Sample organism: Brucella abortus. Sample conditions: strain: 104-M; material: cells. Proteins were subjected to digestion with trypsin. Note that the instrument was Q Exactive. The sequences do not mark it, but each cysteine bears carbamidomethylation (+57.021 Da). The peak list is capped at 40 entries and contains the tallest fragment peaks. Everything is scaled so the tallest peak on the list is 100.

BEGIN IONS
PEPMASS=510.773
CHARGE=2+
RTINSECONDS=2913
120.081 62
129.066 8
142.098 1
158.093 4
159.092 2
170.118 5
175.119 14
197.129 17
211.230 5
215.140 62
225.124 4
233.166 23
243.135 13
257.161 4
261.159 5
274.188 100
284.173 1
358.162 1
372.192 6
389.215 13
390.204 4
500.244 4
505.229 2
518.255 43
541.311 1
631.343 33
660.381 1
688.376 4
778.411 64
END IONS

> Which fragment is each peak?
175.119 y1; 274.188 y2; 389.215 y3; 518.255 y4; 631.343 y5; 778.411 y6; 243.135 b2; 390.204 b3; 158.093 y1-NH3; 257.161 y2-NH3; 500.244 y4-H2O; 225.124 b2-H2O; 372.192 b3-H2O; 215.140 a2; 233.166 IF-CO internal; 261.159 IF internal; 358.162 IED internal; 505.229 FIED internal; 120.081 Imm-F

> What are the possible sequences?
EIFIEDVR - high, 99%

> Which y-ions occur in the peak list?
y1, y2, y3, y4, y5 and y6.

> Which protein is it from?
Argininosuccinate synthase (argG, Q57FU2), residues 62 to 69.

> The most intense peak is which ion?
m/z 274.188 is assigned as y2, that is, the last 2 residues (VR), charge 1+.